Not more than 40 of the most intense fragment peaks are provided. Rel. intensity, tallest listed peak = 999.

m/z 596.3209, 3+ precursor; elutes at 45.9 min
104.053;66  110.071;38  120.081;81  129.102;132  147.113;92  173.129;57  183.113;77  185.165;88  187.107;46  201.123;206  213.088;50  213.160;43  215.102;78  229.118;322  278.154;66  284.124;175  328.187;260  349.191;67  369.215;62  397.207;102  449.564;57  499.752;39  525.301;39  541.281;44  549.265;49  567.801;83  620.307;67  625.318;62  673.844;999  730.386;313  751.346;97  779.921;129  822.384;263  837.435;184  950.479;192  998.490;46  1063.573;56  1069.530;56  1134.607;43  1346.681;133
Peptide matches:
* LDVLPDALKAMAAEAMK - very high
Mods: none | Chemical formula: C78H135N19O24S2 | Monoisotopic mass: 1785.9369 Da | Precursor mass error: +2.2 ppm | Matched intensity: 89% | Cleavages seen: 15 of 16 | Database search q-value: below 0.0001 | From protein: ATP-dependent Clp protease ATP-binding subunit ClpX (clpX, B2UQZ1) | Location: 389-405 | Protein's organism: Akkermansia muciniphila | Order taken from the database: A13-E14
Ion assignments: imm M 104.053, y1-H2O 129.102, y1 147.113, int. VL-CO 185.165, int. DV-CO 187.107, a2 201.123, int. PD 213.088, int. VL 213.160, int. DV 215.102, b2 229.118, y2 278.154, int. PDA 284.124, b3 328.187, y3 349.191, int. LPDA 397.207, int. PDALK 525.301, y5 549.265, y11^2+ 567.801, y6 620.307, y12^2+ 625.318, y13^2+ 673.844, y14^2+ 730.386, y7 751.346, y15^2+ 779.921, y8 822.384, y16^2+ 837.435, y9 950.479, y10 1063.573, y11 1134.607, y13 1346.681

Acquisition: Taxonomy: Akkermansia muciniphila ATCC BAA-835. Digestion: trypsin. Fragmentation: HCD; instrument: Orbitrap Exploris 480.